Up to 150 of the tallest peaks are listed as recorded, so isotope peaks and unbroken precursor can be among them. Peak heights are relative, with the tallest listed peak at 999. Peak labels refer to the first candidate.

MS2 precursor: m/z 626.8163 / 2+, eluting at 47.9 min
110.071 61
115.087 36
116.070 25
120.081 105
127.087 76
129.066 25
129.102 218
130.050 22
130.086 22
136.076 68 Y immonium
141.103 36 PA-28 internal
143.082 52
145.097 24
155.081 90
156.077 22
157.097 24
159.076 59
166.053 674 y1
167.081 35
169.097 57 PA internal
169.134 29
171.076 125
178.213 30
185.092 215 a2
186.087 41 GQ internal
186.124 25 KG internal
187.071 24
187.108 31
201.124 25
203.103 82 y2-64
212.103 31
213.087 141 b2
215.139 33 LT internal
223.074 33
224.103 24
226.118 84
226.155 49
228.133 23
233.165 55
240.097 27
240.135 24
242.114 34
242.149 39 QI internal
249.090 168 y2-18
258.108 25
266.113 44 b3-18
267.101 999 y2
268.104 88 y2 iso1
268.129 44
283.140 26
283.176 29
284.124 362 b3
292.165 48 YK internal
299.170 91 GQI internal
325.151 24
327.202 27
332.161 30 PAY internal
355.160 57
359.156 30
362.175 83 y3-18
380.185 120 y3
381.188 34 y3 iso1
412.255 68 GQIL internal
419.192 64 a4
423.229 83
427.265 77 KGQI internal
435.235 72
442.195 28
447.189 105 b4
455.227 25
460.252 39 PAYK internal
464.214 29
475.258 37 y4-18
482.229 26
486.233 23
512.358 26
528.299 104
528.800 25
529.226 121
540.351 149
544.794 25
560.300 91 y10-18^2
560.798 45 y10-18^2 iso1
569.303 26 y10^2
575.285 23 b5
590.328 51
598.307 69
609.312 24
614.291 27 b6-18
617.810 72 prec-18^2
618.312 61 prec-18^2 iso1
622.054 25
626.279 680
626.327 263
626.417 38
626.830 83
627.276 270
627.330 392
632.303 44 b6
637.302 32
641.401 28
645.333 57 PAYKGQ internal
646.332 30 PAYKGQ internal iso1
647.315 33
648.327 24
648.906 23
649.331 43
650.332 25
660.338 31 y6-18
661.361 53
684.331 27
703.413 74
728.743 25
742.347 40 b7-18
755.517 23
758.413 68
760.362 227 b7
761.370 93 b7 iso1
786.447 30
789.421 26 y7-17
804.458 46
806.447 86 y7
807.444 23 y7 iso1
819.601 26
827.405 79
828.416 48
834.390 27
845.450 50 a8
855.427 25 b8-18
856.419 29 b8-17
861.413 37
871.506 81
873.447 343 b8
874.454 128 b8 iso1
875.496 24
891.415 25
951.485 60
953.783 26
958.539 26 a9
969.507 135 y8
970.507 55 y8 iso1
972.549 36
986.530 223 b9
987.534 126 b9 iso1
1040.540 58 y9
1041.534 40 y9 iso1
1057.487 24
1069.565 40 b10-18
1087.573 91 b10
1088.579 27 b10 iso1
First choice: DPAYKGQILTM[Oxidation]
Estimated probability: 99%
PTMs: oxidation on M11
Chemical formula: C55H89N13O18S
Calculated monoisotopic mass: 1251.6169 Da
Matched intensity: 53%
Backbone bonds with an ion: 10 of 10
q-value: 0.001
Neutral mass: 1251.618 Da

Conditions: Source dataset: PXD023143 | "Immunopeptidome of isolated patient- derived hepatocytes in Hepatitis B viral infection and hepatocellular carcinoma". Source species: Homo sapiens. Experimental condition: extract: HLA-I bound peptides (immunoprecipitation). Enzyme: none (no digestion step). Instrument: Orbitrap Fusion Lumos, HCD.